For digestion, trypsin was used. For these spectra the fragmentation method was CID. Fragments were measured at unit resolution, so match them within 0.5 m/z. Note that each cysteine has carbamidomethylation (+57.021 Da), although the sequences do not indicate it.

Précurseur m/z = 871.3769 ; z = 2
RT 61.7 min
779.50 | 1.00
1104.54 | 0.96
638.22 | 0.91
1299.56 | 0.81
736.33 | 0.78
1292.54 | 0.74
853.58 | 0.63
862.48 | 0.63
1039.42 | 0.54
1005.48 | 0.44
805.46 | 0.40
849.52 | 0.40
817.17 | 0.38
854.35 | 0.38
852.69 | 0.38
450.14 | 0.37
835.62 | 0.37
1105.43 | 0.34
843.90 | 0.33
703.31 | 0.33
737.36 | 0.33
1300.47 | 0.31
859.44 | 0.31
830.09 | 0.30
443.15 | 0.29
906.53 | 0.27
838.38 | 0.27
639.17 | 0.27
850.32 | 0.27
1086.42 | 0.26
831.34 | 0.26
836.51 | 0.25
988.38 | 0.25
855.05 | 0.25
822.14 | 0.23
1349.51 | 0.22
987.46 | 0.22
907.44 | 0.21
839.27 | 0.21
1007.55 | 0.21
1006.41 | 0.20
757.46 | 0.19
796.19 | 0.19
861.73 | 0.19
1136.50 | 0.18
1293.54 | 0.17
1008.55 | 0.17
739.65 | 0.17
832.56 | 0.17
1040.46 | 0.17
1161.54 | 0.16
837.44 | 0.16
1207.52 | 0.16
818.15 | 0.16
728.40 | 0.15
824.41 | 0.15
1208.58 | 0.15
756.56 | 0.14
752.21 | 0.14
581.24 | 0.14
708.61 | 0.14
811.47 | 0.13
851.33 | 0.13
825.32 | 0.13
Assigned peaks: 450.14 [y4]; 581.24 [y5]; 638.22 [y6]; 838.38 [y8]; 1039.42 [y11]; 1299.56 [y13]; 443.15 [b6]; 703.31 [b8]; 1104.54 [b13]; 1161.54 [b14]; 1292.54 [b15]; 1349.51 [b16]; 1086.42 [b13-H2O]; 862.48 [parent-H2O 2+]; 639.17 [y6 isotope]; 1040.46 [y11 isotope]; 1105.43 [b13 isotope]; 1293.54 [b15 isotope]; 1300.47 [y13 isotope]
Best match: DAAGGAPYGGSSIGMGPYN - 0.90
Modified residues: none | Calculated monoisotopic mass: 1740.7413 Da | Mass error: -1.2 ppm | Bond coverage: 7 of 18 | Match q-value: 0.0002 | Residues the ladder does not order: D1-A6, P7-Y8, G9-S11, S12-I13, P17-N19